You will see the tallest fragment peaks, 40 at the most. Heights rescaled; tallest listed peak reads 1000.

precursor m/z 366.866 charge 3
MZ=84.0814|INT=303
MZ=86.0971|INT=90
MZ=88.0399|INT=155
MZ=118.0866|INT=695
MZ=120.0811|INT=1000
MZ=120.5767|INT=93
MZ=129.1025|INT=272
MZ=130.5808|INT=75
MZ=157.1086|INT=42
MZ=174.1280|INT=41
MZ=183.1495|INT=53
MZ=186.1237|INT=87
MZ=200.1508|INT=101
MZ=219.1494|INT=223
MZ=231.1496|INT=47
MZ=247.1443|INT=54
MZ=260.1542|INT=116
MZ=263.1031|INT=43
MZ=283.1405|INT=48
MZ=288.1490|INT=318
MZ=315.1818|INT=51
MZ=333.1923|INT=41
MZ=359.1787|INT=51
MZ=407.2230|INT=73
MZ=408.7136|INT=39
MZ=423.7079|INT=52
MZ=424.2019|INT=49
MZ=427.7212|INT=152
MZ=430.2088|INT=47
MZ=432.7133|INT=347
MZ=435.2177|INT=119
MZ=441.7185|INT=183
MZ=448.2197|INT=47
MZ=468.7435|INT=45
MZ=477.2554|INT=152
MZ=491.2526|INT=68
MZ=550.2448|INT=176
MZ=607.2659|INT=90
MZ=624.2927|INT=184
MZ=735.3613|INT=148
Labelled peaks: {"118.0866": "y1 +V", "288.1490": "b2 +RM", "435.2177": "b3 +F", "550.2448": "b4 +D", "607.2659": "b5 +G", "735.3613": "b6 +K", "441.7185": "b7^2 +F", "491.2526": "b8^2 +V", "359.1787": "b6-H2O^2", "432.7133": "b7-H2O^2", "260.1542": "a2", "407.2230": "a3", "186.1237": "int. GK", "219.1494": "int. FV-CO", "247.1443": "int. FV", "263.1031": "int. FD", "333.1923": "int. GKF", "448.2197": "int. FDGK", "84.0814": "imm(K-NH3)", "88.0399": "imm(D)", "120.0811": "imm(F)"}
Likeliest peptide: RMFDGKFVV (secure)
Chemical formula: C51H79N13O12S | Backbone bonds with an ion: 7 of 8 | Protein: Serine/threonine-protein kinase Kist (UHMK1, Q8TAS1) | Protein's organism: Homo sapiens | Measured neutral mass: 1097.576 Da

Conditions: The sample was taken from Homo sapiens. The sample: strain: HAP1; material: cultured cells; extract: HLA class I immunopeptides (W6/32 immunoprecipitation). The spectra come from peptides that were not subjected to protease digestion. Spectra were recorded on Q Exactive HF using HCD fragmentation.